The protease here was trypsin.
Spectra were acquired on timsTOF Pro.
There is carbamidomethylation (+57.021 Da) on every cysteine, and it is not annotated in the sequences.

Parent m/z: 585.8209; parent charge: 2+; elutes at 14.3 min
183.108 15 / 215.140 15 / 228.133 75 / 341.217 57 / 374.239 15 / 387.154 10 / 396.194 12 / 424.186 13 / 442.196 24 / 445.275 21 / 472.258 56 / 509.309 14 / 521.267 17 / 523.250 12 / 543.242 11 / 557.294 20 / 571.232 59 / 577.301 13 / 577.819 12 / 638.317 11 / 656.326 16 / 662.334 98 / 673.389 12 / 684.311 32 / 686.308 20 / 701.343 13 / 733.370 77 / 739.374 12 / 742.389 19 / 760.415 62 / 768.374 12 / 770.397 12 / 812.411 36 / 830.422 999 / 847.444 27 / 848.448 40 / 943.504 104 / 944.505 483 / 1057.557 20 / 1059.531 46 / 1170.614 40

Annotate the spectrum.
b2: 228.133
b3: 341.217
y9++: 472.258
b5: 509.309
internal PAGTDE: 571.232
parent-NH3++: 577.301
y6: 662.334
y7: 733.370
y8-H2O: 812.411
y8: 830.422
y9: 943.504
y10: 1057.557

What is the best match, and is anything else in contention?
- LNIPAGTDEIK (99%)

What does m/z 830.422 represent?
The ion y8 accounts for m/z 830.422: the last 8 residues (PAGTDEIK), charge 1+.

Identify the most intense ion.
The peak at m/z 830.422 belongs to y8, i.e. the last 8 residues (PAGTDEIK), charge 1+.

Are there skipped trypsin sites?
Missed sites: 0.

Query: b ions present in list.
b2, b3 and b5.